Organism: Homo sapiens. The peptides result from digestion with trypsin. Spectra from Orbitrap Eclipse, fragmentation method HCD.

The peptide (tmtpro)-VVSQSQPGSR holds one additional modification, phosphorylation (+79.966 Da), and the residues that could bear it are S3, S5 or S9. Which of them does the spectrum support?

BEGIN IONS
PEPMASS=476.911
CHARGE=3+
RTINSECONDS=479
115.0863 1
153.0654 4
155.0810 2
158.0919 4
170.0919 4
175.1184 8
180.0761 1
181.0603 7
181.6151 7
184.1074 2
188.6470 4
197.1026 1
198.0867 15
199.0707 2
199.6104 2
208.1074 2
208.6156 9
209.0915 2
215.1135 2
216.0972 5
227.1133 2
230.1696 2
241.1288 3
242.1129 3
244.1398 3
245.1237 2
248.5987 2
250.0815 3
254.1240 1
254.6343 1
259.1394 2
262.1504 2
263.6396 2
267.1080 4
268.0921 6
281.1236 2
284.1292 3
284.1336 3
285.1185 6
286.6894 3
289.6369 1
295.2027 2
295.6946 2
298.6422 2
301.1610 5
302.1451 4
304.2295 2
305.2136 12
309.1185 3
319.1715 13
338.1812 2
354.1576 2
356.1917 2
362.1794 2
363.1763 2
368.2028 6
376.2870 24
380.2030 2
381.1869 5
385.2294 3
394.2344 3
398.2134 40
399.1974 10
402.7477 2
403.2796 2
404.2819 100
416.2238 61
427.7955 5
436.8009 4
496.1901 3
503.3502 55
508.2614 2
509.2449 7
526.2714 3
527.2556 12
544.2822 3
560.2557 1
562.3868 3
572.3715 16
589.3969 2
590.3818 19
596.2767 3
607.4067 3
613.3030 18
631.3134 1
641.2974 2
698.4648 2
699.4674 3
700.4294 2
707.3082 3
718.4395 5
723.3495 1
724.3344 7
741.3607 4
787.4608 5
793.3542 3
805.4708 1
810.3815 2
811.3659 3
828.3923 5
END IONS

Modification at S5 explains b3 at 590.3818 and b4 at 718.4395; modification at S3 does not. With the modification on S5 there is a fit to y4 2+ at 208.6156, y3 at 319.1715 and y4 at 416.2238; with it on S9 there is not. (tmtpro)-VVSQS(ph)QPGSR, modified at S5.

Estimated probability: 0.99
Explained peaks: y1 = 175.1184 | y2 = 262.1504 | y3 = 319.1715 | y4 = 416.2238 | y4 2+ = 208.6156 | y5 = 544.2822 | b1 = 404.2819 | b2 = 503.3502 | b3 = 590.3818 | b4 = 718.4395 | y1-NH3 = 158.0919 | y2-H2O = 244.1398 | y2-NH3 = 245.1237 | y3-H2O = 301.1610 | y3-NH3 = 302.1451 | y4-H2O = 398.2134 | y4-NH3 = 399.1974 | y4-H2O 2+ = 199.6104 | y5-H2O = 526.2714 | y5-NH3 = 527.2556 | y5-H2O 2+ = 263.6396 | y6-H3PO4 = 613.3030 | y7-H3PO4 = 741.3607 | y8-H3PO4 = 828.3923 | b3-H2O = 572.3715 | b4-H2O = 700.4294 | b5-H3PO4 = 787.4608 | a1 = 376.2870 | a3 = 562.3868 | int(PG) = 155.0810 | int(SQ-H2O) = 198.0867 | int(SQ) = 216.0972 | int(PGS) = 242.1129 | intact tag = 305.2136